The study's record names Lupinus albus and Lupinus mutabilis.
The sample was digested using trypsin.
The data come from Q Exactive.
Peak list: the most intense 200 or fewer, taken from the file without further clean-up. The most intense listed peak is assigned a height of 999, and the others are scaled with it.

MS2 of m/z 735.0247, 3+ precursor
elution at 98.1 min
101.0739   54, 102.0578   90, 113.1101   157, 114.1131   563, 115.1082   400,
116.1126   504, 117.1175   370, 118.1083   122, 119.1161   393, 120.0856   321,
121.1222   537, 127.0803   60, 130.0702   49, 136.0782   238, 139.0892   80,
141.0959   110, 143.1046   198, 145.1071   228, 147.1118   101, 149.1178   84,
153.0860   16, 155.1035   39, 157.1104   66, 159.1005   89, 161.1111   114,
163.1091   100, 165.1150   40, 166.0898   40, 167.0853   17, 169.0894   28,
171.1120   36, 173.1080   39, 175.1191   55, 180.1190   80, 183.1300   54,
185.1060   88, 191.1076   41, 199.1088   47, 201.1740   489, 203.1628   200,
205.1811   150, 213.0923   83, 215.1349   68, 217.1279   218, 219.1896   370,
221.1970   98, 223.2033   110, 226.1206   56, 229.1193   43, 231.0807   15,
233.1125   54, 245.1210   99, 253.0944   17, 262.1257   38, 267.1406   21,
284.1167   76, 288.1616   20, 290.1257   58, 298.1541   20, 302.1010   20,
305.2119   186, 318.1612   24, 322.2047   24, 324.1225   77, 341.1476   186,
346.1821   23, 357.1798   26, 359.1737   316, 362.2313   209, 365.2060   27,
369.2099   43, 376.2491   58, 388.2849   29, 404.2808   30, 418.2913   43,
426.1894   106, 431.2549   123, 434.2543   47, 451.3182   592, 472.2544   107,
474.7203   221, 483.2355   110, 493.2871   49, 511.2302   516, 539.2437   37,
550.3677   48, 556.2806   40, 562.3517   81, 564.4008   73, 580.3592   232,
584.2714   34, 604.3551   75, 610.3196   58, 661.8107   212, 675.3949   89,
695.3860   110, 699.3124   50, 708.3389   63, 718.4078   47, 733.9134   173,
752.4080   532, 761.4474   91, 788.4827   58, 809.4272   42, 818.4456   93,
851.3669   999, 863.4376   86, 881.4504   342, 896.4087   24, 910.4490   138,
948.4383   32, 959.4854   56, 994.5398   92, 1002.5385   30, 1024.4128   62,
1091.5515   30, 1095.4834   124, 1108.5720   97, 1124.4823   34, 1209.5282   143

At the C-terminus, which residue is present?
Lysine, symbol K.

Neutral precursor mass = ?
The neutral mass is 2202.052 Da, from (m/z − 1.00728) × 3.

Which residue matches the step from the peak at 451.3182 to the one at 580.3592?
Gap of 129.0410 observed, consistent with residue mass 129.0426 for glutamate (E).

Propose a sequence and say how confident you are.
[iTRAQ8plex]-GC[Methylthio]PQDPFNLEGDEK[iTRAQ8plex]
Estimated confidence: 0.99

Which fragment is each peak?
851.37: b5 | 451.32: y1 | 114.11: tag reporter | 121.12: tag reporter | 752.41: y4 | 511.23: b2 | 116.11: tag reporter | 115.11: tag reporter | 119.12: tag reporter | 117.12: tag reporter | 881.45: y5 | 580.36: y2 | 362.23: b1 | 341.15: internal-PQD | 305.21: intact tag | 113.11: tag reporter | 1209.53: b8 | 1095.48: b7 | 118.11: tag reporter | 483.24: a2 | 695.39: y3 | 472.25: internal-PFNL | 1108.57: y7 | 994.54: y6 | 863.44: y5-H2O | 562.35: y2-H2O | 699.31: internal-PQDPFN | 1091.55: y7-NH3

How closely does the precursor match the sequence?
The mass error is -1.1 ppm, as the calculated m/z is 735.0255.

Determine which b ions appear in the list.
b1, b2, b5, b7 and b8.

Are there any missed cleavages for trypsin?
No missed cleavages.